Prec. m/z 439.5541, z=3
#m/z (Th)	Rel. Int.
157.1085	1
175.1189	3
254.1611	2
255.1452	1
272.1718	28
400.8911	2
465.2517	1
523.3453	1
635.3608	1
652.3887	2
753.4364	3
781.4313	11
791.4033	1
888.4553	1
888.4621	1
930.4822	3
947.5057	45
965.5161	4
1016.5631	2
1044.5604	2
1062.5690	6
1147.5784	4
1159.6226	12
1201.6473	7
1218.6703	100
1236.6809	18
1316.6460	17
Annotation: 175.1189 (y1+ +R) | 272.1718 (y2+ +P) | 254.1611 (b2+ +RP) | 523.3453 (b4+ +LR) | 652.3887 (b5+ +E) | 781.4313 (b6+ +E) | 157.1085 (y1-H2O+) | 255.1452 (y2-NH3+) | 965.5161 (y8-H3PO4+) | 1062.5690 (y9-H3PO4+) | 635.3608 (b5-NH3+) | 947.5057 (b8-H3PO4+) | 1044.5604 (b9-H3PO4+) | 753.4364 (a6+) | 1316.6460 (precursor+)
Putative peptide: RPLREEPS(+79.97)PR (99%)
Modified residues: phosphorylation on S8 | Chemical formula: C52H90N19O19P | Calculated monoisotopic mass: 1315.6398 Da | Share of listed intensity explained: 46% | Bonds covered: 6 of 9 | Neutral mass: 1315.640 Da | Stretches of unproven order: R1-P2, L3-R4, P7-S8

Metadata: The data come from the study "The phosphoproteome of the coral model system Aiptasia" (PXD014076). The biological material was derived from Exaiptasia diaphana. The sample: material: whole anemones; extract: TiO2 phosphopeptide enrichment after high pH fractionation. Peptides were generated by digestion with trypsin. These are deconvoluted peaks, so an ion of higher charge, the precursor included, can appear at its 1+ m/z.